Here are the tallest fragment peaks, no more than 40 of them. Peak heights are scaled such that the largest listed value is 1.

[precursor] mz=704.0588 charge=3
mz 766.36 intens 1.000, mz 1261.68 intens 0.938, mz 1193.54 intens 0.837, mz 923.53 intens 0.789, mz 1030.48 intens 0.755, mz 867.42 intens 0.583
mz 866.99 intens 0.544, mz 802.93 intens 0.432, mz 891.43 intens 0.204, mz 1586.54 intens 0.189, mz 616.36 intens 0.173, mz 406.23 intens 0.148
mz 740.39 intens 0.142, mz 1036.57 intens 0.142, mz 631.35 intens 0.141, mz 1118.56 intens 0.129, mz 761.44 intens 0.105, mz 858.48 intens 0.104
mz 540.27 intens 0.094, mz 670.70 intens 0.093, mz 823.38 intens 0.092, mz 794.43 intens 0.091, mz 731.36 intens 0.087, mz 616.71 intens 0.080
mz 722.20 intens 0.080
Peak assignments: y4 (406.23); y7 (761.44); y9 (1036.57); y11 (1261.68); y11^2+ (631.35); y14^2+ (802.93); y15^2+ (866.99); y16^2+ (923.53); y14-17^2+ (794.43); y15-17^2+ (858.48)
Peptide: TYLKTNKPQFQEIIASTK (90%)
Modifications: none
Chemical formula: C96H156N24O29
Calculated mass: 2109.1470 Da
Precursor error: +3.6 ppm
Bond coverage: 7 of 17
Organism: Arabidopsis thaliana

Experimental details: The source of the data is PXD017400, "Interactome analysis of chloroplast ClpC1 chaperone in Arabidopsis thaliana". The sample comes from Arabidopsis thaliana. Conditions of this sample: material: rosette leaf, StrepTactin affinity eluate. Peptides were produced with trypsin as the protease. Instrument: Q Exactive.